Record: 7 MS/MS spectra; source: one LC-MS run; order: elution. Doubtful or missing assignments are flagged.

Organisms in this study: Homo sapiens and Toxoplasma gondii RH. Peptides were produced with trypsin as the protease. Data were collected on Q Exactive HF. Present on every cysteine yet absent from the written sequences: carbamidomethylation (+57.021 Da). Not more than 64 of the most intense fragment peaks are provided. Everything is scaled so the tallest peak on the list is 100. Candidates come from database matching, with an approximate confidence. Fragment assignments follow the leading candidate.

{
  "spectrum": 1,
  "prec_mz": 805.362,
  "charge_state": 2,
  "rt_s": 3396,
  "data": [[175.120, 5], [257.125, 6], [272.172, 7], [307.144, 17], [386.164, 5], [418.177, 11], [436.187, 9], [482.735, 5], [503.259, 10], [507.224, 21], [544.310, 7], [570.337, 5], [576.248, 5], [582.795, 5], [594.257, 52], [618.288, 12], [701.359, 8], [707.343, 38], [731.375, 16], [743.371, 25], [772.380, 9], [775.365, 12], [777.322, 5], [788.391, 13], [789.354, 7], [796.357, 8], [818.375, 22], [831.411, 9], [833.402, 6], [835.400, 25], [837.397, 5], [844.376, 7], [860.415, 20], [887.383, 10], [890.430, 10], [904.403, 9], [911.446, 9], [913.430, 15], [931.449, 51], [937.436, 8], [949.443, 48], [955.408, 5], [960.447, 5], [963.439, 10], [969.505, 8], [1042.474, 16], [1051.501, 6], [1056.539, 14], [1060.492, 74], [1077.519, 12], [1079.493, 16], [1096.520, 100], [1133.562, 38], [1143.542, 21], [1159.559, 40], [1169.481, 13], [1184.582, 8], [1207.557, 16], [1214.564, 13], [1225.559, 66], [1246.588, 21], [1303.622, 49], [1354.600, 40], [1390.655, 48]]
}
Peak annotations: 175.120 y1, 503.259 y4, 618.288 y5, 731.375 y6, 860.415 y7, 931.449 y8, 1060.492 y9, 1159.559 y10, 1246.588 y11, 1303.622 y12, 1390.655 y13, 913.430 y8-H2O, 1042.474 y9-H2O, 796.357 precursor-NH3²⁺
Proposed sequence: M(+15.99)ASGSVEAEIDEQAR with an M+1 precursor - very high, 99%
Formula: C63H105N19O28S | Matched intensity: 32%

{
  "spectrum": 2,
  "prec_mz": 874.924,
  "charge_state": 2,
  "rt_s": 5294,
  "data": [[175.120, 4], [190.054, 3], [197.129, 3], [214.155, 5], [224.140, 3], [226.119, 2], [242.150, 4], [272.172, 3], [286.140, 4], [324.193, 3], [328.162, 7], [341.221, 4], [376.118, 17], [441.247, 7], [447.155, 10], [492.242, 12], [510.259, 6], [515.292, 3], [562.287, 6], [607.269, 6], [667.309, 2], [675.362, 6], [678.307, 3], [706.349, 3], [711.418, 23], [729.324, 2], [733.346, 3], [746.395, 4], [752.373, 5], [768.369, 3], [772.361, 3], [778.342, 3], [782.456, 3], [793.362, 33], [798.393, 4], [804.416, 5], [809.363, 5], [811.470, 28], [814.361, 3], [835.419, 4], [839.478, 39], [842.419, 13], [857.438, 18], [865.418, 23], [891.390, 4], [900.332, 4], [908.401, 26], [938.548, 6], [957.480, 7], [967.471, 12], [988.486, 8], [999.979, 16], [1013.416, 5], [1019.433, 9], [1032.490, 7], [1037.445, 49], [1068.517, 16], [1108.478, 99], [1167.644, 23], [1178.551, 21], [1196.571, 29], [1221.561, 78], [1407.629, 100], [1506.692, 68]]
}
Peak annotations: 175.120 y1, 492.242 y4, 607.269 y5, 793.362 y7, 908.401 y8, 1037.445 y9, 1108.478 y10, 1221.561 y11, 1407.629 y13, 1506.692 y14, 242.150 b2, 341.221 b3, 1019.433 y9-H2O, 224.140 b2-H2O, 324.193 b3-NH3, 510.259 b5-NH3, 214.155 a2, 865.418 precursor-H2O²⁺, 286.140 internal-VGE
Proposed sequence: QLVGELAEDSVDETSR with an M+1 precursor - very high, 99%
Formula: C71H118N20O31 | Matched intensity: 57%

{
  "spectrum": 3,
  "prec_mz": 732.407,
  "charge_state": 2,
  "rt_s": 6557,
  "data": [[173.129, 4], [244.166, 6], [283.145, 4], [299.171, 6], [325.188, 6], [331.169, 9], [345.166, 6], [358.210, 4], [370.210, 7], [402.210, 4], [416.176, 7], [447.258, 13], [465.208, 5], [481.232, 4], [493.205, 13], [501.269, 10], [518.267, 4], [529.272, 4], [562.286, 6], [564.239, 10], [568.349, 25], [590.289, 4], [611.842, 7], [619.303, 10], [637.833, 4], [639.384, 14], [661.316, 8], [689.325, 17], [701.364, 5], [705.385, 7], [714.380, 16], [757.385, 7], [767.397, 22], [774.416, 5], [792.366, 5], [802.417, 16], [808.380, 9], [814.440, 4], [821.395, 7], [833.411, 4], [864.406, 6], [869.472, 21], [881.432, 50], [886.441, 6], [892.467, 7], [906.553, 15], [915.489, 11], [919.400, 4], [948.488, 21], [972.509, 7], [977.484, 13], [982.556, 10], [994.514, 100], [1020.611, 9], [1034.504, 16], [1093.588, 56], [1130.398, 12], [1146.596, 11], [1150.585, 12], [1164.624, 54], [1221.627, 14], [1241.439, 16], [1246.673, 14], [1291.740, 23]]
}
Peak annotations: 767.397 y7, 881.432 y8, 994.514 y9, 1093.588 y10, 1164.624 y11, 299.171 b3, 370.210 b4, 864.406 y8-NH3, 977.484 y9-NH3
Proposed sequence: VAQAVINGMYAGIR with an M+1 precursor - moderate, 75%; else something else - very low, 25%

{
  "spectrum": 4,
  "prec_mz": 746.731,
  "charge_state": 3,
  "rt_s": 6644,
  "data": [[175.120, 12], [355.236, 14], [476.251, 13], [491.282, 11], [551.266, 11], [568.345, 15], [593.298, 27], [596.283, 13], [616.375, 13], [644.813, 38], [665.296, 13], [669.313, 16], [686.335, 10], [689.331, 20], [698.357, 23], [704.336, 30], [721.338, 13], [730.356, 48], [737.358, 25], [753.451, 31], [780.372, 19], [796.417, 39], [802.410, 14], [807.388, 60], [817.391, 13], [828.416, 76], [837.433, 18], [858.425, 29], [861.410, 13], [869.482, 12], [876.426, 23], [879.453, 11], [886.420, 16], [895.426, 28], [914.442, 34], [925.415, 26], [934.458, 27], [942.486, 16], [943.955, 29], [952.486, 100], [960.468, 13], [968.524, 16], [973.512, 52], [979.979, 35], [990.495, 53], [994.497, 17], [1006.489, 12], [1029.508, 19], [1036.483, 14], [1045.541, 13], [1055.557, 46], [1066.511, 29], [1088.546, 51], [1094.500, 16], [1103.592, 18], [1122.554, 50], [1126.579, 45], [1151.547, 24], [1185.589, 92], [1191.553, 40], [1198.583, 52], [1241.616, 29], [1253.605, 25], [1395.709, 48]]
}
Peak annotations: 175.120 y1, 616.375 y5, 753.451 y6, 968.524 y8, 1055.557 y9, 1126.579 y10, 1241.616 y11, 730.356 y13²⁺, 828.416 y15²⁺, 355.236 b3, 476.251 y8-NH3²⁺, 698.357 y13-CH4SO²⁺, 721.338 y13-H2O²⁺, 796.417 y15-CH4SO²⁺, 876.426 y16-H2O²⁺, 802.410 b15-H2O²⁺, 973.512 b18-H2O²⁺
Proposed sequence: ILQLNPVAM(+15.99)DASSQHTLQVR with an M+1 precursor - high, 95%
Formula: C95H161N29O31S | Matched intensity: 28%

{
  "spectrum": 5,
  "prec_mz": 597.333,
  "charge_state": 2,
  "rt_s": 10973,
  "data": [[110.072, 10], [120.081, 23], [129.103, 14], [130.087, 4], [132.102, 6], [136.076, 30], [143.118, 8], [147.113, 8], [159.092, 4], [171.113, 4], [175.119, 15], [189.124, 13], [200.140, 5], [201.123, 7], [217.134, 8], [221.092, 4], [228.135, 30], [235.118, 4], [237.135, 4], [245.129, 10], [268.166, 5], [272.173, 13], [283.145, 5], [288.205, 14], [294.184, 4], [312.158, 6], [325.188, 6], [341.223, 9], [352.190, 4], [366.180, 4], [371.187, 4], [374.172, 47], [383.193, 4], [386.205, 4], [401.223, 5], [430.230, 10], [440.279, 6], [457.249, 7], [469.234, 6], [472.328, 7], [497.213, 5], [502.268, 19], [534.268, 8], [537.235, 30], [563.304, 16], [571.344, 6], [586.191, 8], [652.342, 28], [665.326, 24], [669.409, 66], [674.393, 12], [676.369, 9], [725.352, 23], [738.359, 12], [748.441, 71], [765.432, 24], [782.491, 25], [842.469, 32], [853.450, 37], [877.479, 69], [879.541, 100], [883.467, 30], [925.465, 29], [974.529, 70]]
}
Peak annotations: 132.102 y1, 189.124 y2, 352.190 y3, 725.352 y6, 853.450 y7, 228.135 b2, 341.223 b3, 171.113 y2-H2O, 200.140 a2, 120.081 immonium F, 136.076 immonium Y
Proposed sequence: LNIKPFEYGL - moderate, 75%; else something else - very low, 25%

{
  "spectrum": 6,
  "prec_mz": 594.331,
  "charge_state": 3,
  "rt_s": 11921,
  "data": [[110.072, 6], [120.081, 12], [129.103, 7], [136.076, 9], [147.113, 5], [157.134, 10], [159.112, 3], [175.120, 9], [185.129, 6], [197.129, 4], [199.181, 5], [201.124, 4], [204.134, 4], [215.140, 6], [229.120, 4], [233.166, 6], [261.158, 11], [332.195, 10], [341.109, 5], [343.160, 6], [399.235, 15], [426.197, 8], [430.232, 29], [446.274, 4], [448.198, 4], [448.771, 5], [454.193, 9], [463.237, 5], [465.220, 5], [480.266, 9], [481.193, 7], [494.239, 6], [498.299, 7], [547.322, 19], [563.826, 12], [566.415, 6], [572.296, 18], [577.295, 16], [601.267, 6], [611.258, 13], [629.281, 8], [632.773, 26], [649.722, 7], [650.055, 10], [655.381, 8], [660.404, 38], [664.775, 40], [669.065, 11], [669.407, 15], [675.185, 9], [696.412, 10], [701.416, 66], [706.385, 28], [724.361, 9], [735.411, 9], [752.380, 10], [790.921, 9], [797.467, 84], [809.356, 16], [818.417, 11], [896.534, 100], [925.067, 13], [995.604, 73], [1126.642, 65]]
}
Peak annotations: 175.120 y1, 446.274 y4, 547.322 y5, 660.404 y6, 797.467 y7, 399.235 y7²⁺, 896.534 y8, 448.771 y8²⁺, 995.604 y9, 1126.642 y10, 563.826 y10²⁺, 185.129 b2, 157.134 a2, 197.129 internal-LT-H2O, 201.124 internal-SL, 215.140 internal-LT, 343.160 internal-DNL, 110.072 immonium H
Proposed sequence: ALQDNLMVVHLTSLAR - very high, 99%
Formula: C77H133N23O23S | Matched intensity: 46% | Peptide ends: one end was not made by the enzyme

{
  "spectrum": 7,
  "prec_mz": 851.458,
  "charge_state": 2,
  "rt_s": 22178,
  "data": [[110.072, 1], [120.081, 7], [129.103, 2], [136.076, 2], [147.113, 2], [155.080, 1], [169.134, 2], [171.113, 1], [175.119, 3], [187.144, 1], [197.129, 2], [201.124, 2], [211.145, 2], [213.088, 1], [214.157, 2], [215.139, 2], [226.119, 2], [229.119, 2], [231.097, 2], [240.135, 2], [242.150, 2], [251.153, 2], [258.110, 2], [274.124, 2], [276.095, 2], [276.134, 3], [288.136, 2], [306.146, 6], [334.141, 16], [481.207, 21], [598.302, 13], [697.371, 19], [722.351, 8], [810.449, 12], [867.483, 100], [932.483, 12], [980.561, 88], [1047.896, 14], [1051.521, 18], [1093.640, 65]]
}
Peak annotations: 175.119 y1, 598.302 y5, 697.371 y6, 810.449 y7, 867.483 y8, 980.561 y9, 1093.640 y10, 334.141 b3, 481.207 b4, 722.351 b6, 306.146 a3, 171.113 internal-LG, 201.124 internal-VT, 242.150 internal-QL, 276.134 internal-FQ, 110.072 immonium H, 120.081 immonium F
Proposed sequence: (+27.99)-TGFFQLLGIVTHQGR - high, 85%; else something else - very low, 15%
Formula: C78H120N22O21 | Matched intensity: 83%